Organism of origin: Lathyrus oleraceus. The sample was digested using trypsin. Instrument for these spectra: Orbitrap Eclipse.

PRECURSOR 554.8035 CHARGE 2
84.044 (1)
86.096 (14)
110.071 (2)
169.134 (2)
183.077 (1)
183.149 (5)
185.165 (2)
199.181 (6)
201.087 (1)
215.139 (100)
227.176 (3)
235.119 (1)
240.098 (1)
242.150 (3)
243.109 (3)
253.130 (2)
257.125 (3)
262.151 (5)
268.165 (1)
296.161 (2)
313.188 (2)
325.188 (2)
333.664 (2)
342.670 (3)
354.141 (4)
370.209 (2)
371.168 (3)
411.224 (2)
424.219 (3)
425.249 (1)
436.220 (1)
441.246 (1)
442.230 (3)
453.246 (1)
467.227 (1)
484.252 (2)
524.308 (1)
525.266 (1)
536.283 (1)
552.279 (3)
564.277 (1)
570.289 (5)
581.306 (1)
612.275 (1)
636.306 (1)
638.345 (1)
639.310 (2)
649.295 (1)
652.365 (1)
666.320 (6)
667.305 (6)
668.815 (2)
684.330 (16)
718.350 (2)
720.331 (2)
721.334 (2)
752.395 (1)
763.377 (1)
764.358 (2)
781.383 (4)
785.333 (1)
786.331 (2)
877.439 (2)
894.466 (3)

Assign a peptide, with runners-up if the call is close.
#1 EALQQNPIPV - very high, 99%

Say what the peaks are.
215.139 -> y2, 684.330 -> b6, 86.096 -> immonium L/I, 666.320 -> b6-H2O, 667.305 -> b6-NH3, 570.289 -> b5, 781.383 -> b7, 424.219 -> b4-H2O, 442.230 -> b4, 242.150 -> int(LQ), 371.168 -> int(QQN), 257.125 -> int(QQ), 243.109 -> int(QN), 894.466 -> b8, 552.279 -> b5-H2O, 764.358 -> b7-NH3, 325.188 -> int(NPI), 370.209 -> int(LQQ), 484.252 -> int(LQQN), 877.439 -> b8-NH3, 296.161 -> b3-H2O, 313.188 -> int(ALQ), 201.087 -> b2, 84.044 -> immonium E-H2O, 763.377 -> b7-H2O, 453.246 -> int(QNPI), 441.246 -> int(ALQQ), 183.077 -> b2-H2O

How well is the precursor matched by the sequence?
The error is 0.0 ppm, given a calculated m/z of 554.8035.

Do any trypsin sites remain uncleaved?
None.

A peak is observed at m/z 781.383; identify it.
The identity of the m/z 781.383 peak is b7: the first 7 residues (EALQQNP), charge 1+.